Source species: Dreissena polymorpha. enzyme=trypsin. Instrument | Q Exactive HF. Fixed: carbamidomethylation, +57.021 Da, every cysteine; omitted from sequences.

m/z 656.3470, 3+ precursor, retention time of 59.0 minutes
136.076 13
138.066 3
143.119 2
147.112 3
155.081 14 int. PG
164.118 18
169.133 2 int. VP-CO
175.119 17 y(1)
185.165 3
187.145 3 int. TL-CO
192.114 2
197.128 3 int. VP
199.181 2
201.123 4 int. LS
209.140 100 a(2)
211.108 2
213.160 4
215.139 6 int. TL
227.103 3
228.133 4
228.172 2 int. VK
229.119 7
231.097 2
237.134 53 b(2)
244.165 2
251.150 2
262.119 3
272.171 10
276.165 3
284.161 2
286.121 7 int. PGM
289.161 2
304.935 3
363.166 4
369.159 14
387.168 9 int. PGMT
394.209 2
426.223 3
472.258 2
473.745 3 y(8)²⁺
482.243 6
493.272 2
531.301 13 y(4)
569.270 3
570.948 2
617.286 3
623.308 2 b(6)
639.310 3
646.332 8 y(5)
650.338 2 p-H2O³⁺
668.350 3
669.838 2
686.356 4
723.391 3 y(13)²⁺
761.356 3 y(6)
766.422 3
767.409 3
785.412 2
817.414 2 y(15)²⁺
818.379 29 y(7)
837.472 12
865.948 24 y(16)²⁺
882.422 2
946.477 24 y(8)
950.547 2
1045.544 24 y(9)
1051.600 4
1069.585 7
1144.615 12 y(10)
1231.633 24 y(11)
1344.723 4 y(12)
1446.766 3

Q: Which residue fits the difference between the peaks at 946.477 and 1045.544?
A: It works out to 99.067, which fits valine (V) (residue mass 99.068).

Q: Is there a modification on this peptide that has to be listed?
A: No, there is none to report.

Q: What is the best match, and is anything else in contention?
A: HVPGMTLSVVKGDDVWAR (confidence 99%)

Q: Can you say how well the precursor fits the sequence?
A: The deviation from the calculated m/z of 656.3438 is +4.9 ppm.

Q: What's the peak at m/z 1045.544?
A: The ion observed at m/z 1045.544 is y(9). It represents the last 9 residues (VKGDDVWAR), charge 1+.

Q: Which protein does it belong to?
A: Beta-lactamase-related domain-containing protein (DPMN_117232, A0A9D4QUP4), residues 44 to 61; it is shared, with other genes numbering 1.